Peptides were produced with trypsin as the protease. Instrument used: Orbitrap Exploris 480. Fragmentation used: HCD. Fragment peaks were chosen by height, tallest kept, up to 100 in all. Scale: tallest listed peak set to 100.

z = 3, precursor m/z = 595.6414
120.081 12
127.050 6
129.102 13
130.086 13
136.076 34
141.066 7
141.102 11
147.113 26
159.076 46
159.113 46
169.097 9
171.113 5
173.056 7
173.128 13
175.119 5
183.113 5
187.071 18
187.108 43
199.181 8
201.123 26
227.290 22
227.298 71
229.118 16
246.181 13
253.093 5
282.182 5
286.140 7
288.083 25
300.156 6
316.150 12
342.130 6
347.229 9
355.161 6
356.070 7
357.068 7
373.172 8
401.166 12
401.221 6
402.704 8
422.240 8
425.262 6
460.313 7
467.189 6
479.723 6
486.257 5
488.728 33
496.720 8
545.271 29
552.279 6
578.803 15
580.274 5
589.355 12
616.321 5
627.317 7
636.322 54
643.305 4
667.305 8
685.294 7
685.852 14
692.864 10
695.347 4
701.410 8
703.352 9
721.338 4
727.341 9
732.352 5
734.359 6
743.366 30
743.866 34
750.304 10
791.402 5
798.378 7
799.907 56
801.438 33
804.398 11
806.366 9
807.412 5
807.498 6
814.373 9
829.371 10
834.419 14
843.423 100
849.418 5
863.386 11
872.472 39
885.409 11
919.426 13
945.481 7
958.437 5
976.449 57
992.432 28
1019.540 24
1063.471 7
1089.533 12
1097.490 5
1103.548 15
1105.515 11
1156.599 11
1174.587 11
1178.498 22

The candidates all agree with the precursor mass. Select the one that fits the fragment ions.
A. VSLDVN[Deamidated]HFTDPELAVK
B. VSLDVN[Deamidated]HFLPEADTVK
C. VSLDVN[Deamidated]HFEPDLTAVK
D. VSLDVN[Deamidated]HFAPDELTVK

D

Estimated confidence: high, 98%
Fragment annotation: 120.081 is immonium F, 129.102 is y(1)-H2O, 130.086 is y(1)-NH3, 147.113 is y(1), 159.113 is a(2), 169.097 is b(2)-H2O, 187.108 is b(2), 246.181 is y(2), 282.182 is b(3)-H2O, 316.150 is int(SLD), 342.130 is int(PDE), 347.229 is y(3), 401.221 is y(7)^2, 460.313 is y(4), 467.189 is int(DVN[Deamidated]H), 578.803 is y(10)^2, 589.355 is y(5), 627.317 is y(11)-H2O^2, 636.322 is y(11)^2, 685.852 is y(12)^2, 734.359 is y(13)-H2O^2, 743.366 is y(13)^2, 743.866 is y(13)^2+i, 799.907 is y(14)^2, 801.438 is y(7), 834.419 is y(15)-H2O^2, 843.423 is y(15)^2, 872.472 is y(8), 1019.540 is y(9), 1156.599 is y(10)